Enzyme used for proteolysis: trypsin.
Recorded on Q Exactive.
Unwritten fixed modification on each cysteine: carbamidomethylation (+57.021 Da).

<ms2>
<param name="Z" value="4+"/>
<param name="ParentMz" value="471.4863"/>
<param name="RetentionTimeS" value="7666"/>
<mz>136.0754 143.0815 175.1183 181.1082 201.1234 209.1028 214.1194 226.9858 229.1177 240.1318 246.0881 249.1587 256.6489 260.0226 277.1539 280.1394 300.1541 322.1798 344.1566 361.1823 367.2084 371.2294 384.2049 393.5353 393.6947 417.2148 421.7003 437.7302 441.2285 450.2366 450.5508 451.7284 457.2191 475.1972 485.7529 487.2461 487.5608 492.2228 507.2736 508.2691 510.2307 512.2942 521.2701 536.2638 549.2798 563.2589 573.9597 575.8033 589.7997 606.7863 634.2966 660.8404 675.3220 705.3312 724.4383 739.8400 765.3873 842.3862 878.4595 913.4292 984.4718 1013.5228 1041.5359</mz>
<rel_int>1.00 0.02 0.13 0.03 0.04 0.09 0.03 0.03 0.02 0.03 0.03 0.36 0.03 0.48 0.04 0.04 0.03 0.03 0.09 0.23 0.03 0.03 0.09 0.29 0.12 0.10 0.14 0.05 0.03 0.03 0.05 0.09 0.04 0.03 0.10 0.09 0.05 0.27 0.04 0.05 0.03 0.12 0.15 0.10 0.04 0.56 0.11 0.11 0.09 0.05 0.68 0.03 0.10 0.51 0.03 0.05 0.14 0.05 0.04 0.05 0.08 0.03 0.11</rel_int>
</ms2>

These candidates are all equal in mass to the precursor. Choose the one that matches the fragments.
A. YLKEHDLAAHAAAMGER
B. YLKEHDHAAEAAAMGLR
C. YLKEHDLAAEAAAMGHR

Option: A; peptide: YLKEHDLAAHAAAMGER. b and y ion matches: 28 for A, 10 for B and 19 for C.

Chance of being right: 0.99
Peak annotations: imm. Y = 136.0754, y6 = 634.2966, y5 = 563.2589, y7 = 705.3312, a2 = 249.1587, b10+++ = 393.5353, y4 = 492.2228, y3 = 361.1823, b9++ = 521.2701, y8++ = 421.7003, y1 = 175.1183, b6++ = 393.6947, y16+++ = 573.9597, b9 = 1041.5359, b8++ = 485.7529, b11+++ = 417.2148, y13++ = 675.3220, y15+++ = 536.2638, y3-NH3 = 344.1566, int AH = 209.1028, b10++ = 589.7997, y10 = 984.4718, y13+++ = 450.5508, y12++ = 606.7863, y14++ = 739.8400, y9 = 913.4292, y8 = 842.3862, int AAH = 280.1394, b2 = 277.1539, y11++ = 549.2798, int DL-CO = 201.1234, y9++ = 457.2191, b7-H2O++ = 441.2285, y4-NH3 = 475.1972, b7++ = 450.2366, int KEHD = 510.2307, int AH-CO = 181.1082, int AAA = 214.1194, b12++ = 660.8404, int LKE = 371.2294, int DLA = 300.1541, int AA = 143.0815, int DL = 229.1177